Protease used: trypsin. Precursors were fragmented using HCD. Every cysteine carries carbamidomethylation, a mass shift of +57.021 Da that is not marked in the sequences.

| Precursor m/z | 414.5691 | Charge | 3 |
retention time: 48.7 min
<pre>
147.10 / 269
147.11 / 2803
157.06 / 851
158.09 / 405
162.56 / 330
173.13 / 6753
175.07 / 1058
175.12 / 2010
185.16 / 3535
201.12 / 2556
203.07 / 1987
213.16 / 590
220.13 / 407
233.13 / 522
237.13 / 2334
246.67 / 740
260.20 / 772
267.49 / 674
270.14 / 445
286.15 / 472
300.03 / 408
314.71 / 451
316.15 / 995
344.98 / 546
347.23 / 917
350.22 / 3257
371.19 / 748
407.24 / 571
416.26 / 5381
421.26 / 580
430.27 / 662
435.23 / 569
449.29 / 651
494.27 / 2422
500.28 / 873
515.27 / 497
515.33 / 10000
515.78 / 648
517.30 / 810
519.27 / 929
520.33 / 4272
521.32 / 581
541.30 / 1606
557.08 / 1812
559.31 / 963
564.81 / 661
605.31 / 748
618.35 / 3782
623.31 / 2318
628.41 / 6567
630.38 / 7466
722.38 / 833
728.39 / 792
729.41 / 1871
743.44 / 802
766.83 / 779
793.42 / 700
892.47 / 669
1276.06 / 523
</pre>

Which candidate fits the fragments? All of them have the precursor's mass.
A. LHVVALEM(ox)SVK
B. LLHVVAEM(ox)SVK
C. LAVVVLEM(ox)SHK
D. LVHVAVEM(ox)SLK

D; LVHVAVEM(ox)SLK. Count of matched b and y ions: 8 for A, 2 for B, 2 for C and 14 for D.

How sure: 99%
Peaks accounted for: b5 at 520.33, a2 at 185.16, b3 at 350.22, y1 at 147.11, y4 at 494.27, y5 at 623.31, y5-CH4SO at 559.31, y3 at 347.23, y6 at 722.38, y2 at 260.20, y5-H2O at 605.31, y7 at 793.42, y8 at 892.47, y4-CH4SO at 430.27, y10++ at 564.81, b4 at 449.29, b2 at 213.16, y9++ at 515.27